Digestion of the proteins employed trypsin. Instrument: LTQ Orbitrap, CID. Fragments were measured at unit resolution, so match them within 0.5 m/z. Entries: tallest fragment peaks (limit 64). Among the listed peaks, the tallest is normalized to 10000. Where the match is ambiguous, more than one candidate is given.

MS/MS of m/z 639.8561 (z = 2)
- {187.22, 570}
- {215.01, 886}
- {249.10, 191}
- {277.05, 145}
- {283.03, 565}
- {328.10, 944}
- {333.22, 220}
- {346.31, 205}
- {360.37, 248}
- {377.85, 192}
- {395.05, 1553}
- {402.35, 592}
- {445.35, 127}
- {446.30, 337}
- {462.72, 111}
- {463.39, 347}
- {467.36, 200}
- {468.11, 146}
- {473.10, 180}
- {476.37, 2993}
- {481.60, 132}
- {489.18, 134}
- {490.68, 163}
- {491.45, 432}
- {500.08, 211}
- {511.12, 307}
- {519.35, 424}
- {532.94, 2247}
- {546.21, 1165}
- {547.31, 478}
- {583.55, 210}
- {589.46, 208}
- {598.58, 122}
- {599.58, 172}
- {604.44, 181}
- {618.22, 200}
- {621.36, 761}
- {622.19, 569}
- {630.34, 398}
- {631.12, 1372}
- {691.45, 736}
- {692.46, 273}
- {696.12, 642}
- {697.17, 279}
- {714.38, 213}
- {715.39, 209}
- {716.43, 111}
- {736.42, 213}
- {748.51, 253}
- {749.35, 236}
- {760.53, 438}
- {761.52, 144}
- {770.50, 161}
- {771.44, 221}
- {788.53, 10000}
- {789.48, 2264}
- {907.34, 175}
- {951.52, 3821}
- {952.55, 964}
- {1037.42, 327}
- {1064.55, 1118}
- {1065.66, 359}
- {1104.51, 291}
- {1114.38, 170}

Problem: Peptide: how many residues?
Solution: It contains 11 residues.

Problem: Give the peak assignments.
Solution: 402.35 [y3]; 691.45 [y6]; 346.31 [y6²⁺]; 788.53 [y7]; 395.05 [y7²⁺]; 951.52 [y8]; 476.37 [y8²⁺]; 1064.55 [y9]; 532.94 [y9²⁺]; 589.46 [y10²⁺]; 215.01 [b2]; 328.10 [b3]; 491.45 [b4]; 1104.51 [b10]; 771.44 [y7-NH3]; 187.22 [a2]; 463.39 [a4]; 631.12 [prec-H2O²⁺]; 692.46 [y6 isotope]; 789.48 [y7 isotope]; 952.55 [y8 isotope]; 1065.66 [y9 isotope]

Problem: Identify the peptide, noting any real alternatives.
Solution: TLIYPSSDKVR (0.99)

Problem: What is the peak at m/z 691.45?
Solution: The peak at m/z 691.45 belongs to y6, i.e. the last 6 residues (SSDKVR), charge 1+.

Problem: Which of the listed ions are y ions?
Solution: y3, y6, y7, y8, y9 and y10.

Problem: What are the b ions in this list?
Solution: b2, b3, b4 and b10.